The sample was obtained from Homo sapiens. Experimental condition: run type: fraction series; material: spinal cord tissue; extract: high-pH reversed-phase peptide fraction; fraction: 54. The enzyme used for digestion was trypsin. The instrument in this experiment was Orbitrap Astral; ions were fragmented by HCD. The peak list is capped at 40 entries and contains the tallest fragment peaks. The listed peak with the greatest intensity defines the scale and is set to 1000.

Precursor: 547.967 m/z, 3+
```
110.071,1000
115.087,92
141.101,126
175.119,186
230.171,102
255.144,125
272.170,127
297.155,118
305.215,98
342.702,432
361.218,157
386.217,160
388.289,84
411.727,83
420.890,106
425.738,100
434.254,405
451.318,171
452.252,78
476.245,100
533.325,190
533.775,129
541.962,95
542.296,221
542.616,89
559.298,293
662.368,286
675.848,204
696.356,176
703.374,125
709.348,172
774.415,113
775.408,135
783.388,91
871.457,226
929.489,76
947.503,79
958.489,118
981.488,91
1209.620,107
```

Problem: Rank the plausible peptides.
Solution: (tmtpro)-ELHSPAQVDVSR - confident

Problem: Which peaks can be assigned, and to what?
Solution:
175.119	y1 +R
361.218	y3 +VS
476.245	y4 +D
703.374	y6 +QV
774.415	y7 +A
871.457	y8 +P
958.489	y9 +S
434.254	b1 +(tmtpro)-E
342.702	b3²⁺ +LH
386.217	b4²⁺ +S
425.738	b5-H2O²⁺
541.962	precursor-H2O³⁺
542.296	precursor-NH3³⁺
297.155	internal PAQ
110.071	Imm-H
305.215	whole tag

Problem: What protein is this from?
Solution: Protein O-mannosyl-transferase 1 (POMT1, Q9Y6A1), residues 527 to 538.